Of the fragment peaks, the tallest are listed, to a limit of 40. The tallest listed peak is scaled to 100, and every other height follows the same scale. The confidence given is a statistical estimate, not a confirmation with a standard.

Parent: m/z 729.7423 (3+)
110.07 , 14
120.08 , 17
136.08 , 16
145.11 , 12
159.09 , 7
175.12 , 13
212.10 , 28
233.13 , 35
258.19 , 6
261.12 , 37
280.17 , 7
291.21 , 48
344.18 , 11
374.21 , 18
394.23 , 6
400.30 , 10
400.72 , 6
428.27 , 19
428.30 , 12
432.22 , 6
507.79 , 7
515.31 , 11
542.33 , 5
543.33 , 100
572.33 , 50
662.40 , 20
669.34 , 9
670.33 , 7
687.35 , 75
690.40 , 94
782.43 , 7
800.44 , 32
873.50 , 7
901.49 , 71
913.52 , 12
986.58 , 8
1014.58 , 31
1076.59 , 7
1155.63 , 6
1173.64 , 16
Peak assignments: {"y(1) +K[+144.1021]": 291.21, "y(2) +H": 428.27, "y(3) +S": 515.31, "y(4) +G": 572.33, "y(5) +D": 687.35, "y(5)²⁺": 344.18, "y(6) +I": 800.44, "y(6)²⁺": 400.72, "y(7) +L": 913.52, "y(8) +Y": 1076.59, "y(9) +P": 1173.64, "b(1) +[+144.1021]-L": 258.19, "b(3) +GL": 428.30, "b(4) +D": 543.33, "b(5) +F": 690.40, "b(7) +PN": 901.49, "b(8) +L": 1014.58, "y(5)-H2O": 669.34, "y(5)-NH3": 670.33, "y(6)-H2O": 782.43, "y(9)-H2O": 1155.63, "a(3)": 400.30, "a(5)": 662.40, "a(7)": 873.50, "a(8)": 986.58, "internal PN": 212.10, "internal PY-CO": 233.13, "internal PY": 261.12, "internal LPY": 374.21, "imm(H)": 110.07, "imm(F)": 120.08, "imm(Y)": 136.08, "intact tag": 145.11}
Candidate peptides: {"[+144.1021]-LGLDFPNLPYLIDGSHK[+144.1021]": 0.99}
PTMs: an iTRAQ 4-plex tag on the N-terminus and an iTRAQ 4-plex tag on K17; Theoretical neutral mass: 2186.1979 Da; Intensity explained: 94%; Backbone bonds with an ion: 14 of 16; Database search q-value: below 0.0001; Observed mass: 2186.205 Da

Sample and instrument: The sample was obtained from Mus musculus. Sample details: material: sperm; itraq mix: Cmtm4 knockout and wild type. Digestion enzyme: trypsin. The instrument was Q Exactive.